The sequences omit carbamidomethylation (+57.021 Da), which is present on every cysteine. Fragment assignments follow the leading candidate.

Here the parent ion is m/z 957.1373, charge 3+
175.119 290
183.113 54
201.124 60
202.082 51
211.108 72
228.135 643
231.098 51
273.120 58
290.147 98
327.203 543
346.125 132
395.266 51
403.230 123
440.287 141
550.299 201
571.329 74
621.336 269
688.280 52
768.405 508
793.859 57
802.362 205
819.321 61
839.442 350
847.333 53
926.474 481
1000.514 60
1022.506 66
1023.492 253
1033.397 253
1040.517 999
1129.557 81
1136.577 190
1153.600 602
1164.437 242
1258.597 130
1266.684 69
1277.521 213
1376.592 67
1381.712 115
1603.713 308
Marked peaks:
175.119 y1
202.082 int(NS)
211.108 b2-NH3
228.135 b2
231.098 int(ET)
273.120 y2-NH3
290.147 y2
327.203 b3
346.125 int(TED)
403.230 y3
440.287 b4
550.299 y4
571.329 b5
621.336 y5
768.405 y6
802.362 b14++
839.442 y7
926.474 y8
1000.514 b9
1022.506 y9-H2O
1023.492 y9-NH3
1040.517 y9
1129.557 b10
1136.577 y10-NH3
1153.600 y10
1258.597 b11
1266.684 y11
1381.712 y12
1603.713 b14
Proposed peptide: LNVLMGEKDEETEDILNSAFAFLDR (confident)
PTMs: none; Mass error: +1.7 ppm; Cleavages seen: 19 of 24; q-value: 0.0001; Neutral mass: 2868.390 Da

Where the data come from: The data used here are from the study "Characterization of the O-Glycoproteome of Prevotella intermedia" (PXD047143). The material is from Prevotella intermedia ATCC 25611 = DSM 20706. Peptides were produced with trypsin as the protease. Acquisition instrument: Orbitrap Fusion Lumos.